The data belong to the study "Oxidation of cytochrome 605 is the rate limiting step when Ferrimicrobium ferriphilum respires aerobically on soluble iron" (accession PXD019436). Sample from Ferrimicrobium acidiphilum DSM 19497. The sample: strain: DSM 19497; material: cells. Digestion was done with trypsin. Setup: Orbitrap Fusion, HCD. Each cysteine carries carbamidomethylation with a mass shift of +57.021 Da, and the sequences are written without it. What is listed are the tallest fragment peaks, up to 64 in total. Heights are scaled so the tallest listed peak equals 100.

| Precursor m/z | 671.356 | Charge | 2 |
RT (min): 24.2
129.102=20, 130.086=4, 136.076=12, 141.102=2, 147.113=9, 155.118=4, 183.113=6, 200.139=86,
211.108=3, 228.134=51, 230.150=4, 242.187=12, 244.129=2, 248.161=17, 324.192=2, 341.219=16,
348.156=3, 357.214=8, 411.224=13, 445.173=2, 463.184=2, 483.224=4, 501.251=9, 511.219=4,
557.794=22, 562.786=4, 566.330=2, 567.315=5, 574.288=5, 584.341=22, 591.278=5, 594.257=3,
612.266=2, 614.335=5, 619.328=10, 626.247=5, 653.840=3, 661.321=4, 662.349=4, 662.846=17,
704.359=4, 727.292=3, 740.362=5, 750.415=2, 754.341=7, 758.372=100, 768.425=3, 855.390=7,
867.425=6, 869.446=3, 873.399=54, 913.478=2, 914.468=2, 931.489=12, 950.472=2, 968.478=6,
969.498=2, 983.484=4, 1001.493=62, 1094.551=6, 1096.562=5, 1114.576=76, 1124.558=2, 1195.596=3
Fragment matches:
147.11 y1
248.16 y2
411.22 y3
574.29 y4
661.32 y5
758.37 y6
873.40 y7
1001.49 y8
501.25 y8²⁺
1114.58 y9
557.79 y9²⁺
614.34 y10²⁺
228.13 b2
341.22 b3
584.34 b5
768.43 b7
931.49 b8
1094.55 b9
1195.60 b10
129.10 y1-H2O
130.09 y1-NH3
230.15 y2-H2O
740.36 y6-H2O
855.39 y7-H2O
983.48 y8-H2O
1096.56 y9-H2O
211.11 b2-NH3
324.19 b3-NH3
566.33 b5-H2O
567.32 b5-NH3
750.42 b7-H2O
913.48 b8-H2O
914.47 b8-NH3
200.14 a2
662.35 p-H2O²⁺
662.85 p-NH3²⁺
242.19 LK internal
244.13 KD internal
348.16 PSY internal
357.21 LKD internal
463.18 DPSY internal
511.22 PSYY internal
612.27 PSYYT internal
136.08 immonium Y
Candidate: NILKDPSYYTK [firm, 99%]
Modifications: none
Molecular formula: C62H96N14O19
Theoretical neutral mass: 1340.6976 Da
Intensity explained: 90%
Cleavages seen: 10 of 10
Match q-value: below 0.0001
Protein: Putative serine protease HtrA (htrA, A0A0D8FYJ5)
Residues: 407-417
Organism: Ferrimicrobium acidiphilum